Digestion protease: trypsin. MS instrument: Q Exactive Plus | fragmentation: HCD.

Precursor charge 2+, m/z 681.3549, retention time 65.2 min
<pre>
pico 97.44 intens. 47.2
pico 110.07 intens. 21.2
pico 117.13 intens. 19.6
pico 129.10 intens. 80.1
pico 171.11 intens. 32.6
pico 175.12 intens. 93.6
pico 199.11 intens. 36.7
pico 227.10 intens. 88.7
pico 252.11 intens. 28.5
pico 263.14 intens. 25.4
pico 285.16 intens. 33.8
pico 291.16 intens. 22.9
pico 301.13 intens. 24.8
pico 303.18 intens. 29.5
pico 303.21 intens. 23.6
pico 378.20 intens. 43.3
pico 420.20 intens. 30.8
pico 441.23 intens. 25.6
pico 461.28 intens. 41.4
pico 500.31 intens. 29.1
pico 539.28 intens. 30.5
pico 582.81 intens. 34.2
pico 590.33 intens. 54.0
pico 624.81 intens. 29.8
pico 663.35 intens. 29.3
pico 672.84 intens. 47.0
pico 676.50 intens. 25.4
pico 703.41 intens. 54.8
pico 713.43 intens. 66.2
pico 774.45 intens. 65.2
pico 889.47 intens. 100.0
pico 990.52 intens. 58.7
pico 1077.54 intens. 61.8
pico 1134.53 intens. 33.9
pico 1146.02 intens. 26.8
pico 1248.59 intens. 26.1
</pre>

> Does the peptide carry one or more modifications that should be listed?
No modification to report.

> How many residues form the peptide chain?
It contains 13 residues.

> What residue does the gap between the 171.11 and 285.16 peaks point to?
Taking the difference yields 114.05, in agreement with asparagine (N), residue mass 114.04.

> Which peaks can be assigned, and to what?
175.12 y1, 303.21 y2, 461.28 y4, 590.33 y5, 703.41 y6, 774.45 y7, 889.47 y8, 990.52 y9, 1077.54 y10, 539.28 y10(2+), 624.81 y12(2+), 171.11 b2, 285.16 b3, 672.84 precursor-NH3(2+)

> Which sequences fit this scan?
LGNSTDALESAKR - almost certain, 99%

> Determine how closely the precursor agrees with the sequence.
The calculated m/z equals 681.3546; accordingly, the error equals +0.4 ppm.